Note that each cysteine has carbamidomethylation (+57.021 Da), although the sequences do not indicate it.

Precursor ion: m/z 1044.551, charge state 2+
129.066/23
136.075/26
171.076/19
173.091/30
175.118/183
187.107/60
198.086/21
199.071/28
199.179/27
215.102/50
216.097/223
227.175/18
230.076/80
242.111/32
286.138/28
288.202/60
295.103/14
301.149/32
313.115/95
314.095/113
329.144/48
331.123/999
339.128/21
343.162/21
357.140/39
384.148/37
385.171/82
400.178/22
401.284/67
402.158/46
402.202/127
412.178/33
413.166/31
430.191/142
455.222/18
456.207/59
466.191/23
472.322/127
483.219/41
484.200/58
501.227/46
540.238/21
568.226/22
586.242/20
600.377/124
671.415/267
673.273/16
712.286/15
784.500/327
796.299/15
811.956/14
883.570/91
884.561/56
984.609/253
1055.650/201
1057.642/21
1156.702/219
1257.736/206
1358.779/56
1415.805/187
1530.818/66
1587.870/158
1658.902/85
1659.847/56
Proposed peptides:
1. TNDVAGDGTTTATVLAQALIR | 99%
Formula: C87H150N26O33 | Calculated monoisotopic mass: 2087.0859 Da | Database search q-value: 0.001 | Neutral mass: 2087.087 Da | Order taken from the database: T1-N2
Annotation:
mz,ion
129.066,AG internal
173.091,TA internal
175.118,y1+
187.107,DV-CO internal
198.086,b2-H2O+
199.071,b2-NH3+
199.179,LI-CO internal
215.102,DV internal
216.097,b2+
227.175,LI internal
230.076,ND internal
286.138,DVA internal
288.202,y2+
313.115,b3-H2O+
314.095,b3-NH3+
329.144,NDV internal
331.123,b3+
343.162,DVAG internal
400.178,NDVA internal
401.284,y3+
412.178,b4-H2O+
413.166,b4-NH3+
430.191,b4+
472.322,y4+
483.219,b5-H2O+
484.200,b5-NH3+
501.227,b5+
540.238,b6-H2O+
600.377,y5+
671.415,y6+
673.273,b7+
712.286,b8-H2O+
784.500,y7+
883.570,y8+
984.609,y9+
1055.650,y10+
1156.702,y11+
1257.736,y12+
1358.779,y13+
1415.805,y14+
1530.818,y15+
1587.870,y16+
1658.902,y17+

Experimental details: The enzyme used for digestion was trypsin. The mass spectrometer was Q Exactive. The peak lists were processed by MaxQuant, which moves fragments of known charge to their 1+ m/z.